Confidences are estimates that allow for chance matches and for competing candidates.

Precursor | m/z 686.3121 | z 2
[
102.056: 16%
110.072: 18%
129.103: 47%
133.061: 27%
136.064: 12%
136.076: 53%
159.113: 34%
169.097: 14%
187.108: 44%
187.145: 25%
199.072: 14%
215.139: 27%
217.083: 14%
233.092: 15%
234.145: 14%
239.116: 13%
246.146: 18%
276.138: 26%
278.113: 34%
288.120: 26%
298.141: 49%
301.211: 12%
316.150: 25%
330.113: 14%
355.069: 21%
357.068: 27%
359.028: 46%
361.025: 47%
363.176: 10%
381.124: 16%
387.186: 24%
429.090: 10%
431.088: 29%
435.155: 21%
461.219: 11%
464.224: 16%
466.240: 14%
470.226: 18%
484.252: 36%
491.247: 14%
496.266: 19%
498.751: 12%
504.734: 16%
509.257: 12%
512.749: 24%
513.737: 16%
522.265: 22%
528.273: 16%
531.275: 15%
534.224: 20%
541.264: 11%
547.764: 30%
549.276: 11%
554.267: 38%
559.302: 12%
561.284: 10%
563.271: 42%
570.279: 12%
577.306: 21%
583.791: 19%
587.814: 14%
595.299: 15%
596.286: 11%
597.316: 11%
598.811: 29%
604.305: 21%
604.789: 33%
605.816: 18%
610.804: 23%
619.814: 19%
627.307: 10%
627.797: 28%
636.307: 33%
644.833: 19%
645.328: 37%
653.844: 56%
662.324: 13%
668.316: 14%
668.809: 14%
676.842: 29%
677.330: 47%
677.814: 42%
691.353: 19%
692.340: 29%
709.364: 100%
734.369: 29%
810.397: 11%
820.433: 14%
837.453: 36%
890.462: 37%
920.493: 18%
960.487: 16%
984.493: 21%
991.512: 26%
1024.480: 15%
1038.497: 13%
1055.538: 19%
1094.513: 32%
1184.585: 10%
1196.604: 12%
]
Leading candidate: YNCTGVKDEQSK
ID confidence: near certain, 99%
Modified residues: none; Elemental formula: C56H90N16O22S; Monoisotopic mass: 1370.6136 Da; Precursor error: -2.9 ppm; Intensity explained: 19%; Backbone bonds with an ion: 7 of 11; From protein: RagB/SusD domain protein (PBR_1733, D8DW12); Protein positions: 58-69; Protein's organism: Segatella baroniae; Observed mass: 1370.610 Da
Assignments: 136.076 [Imm-Y], 129.103 [y1-H2O], 677.814 [prec-NH3++], 890.462 [y8], 278.113 [b2], 604.789 [y11++], 1094.513 [y10], 547.764 [y10++], 734.369 [y6], 991.512 [y9], 496.266 [y9++], 102.056 [Imm-E], 381.124 [b3], 234.145 [y2], 491.247 [y4]

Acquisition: The sample was obtained from Segatella baroniae B14. The proteins underwent trypsin digestion. The instrument in this experiment was Q Exactive HF; ions were fragmented by HCD.